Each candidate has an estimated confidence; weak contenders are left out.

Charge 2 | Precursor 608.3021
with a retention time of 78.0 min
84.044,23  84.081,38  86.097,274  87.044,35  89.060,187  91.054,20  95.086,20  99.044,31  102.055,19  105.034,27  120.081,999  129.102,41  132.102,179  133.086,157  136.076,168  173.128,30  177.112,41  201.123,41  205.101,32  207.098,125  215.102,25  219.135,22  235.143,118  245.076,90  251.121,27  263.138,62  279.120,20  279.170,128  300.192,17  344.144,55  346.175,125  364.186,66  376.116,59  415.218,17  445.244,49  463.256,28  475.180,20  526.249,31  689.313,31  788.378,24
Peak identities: 84.044 (E-H2O immonium); 86.097 (L/I immonium); 102.055 (E immonium); 120.081 (F immonium); 132.102 (y1); 136.076 (Y immonium); 173.128 (int TV-CO); 201.123 (int TV); 215.102 (int VD); 235.143 (a2); 245.076 (int DE); 263.138 (b2); 279.170 (y2); 300.192 (int TVV); 344.144 (int VDE); 346.175 (b3-H2O); 364.186 (b3); 376.116 (int DEM); 415.218 (int TVVD); 445.244 (b4-H2O); 463.256 (b4); 788.378 (b7-H2O)
Assignment: VYTVVDEMFL
Conf.: 0.99
Other contenders: none
Mods: none | Chemical formula: C57H86N10O17S | Matched intensity: 74% | Taxon: Homo sapiens | Residues the ladder does not order: V1-Y2, V5-M8

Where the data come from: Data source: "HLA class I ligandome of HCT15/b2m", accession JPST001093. Taxonomy: Homo sapiens. The samples were not digested with a protease. Acquired on Q Exactive.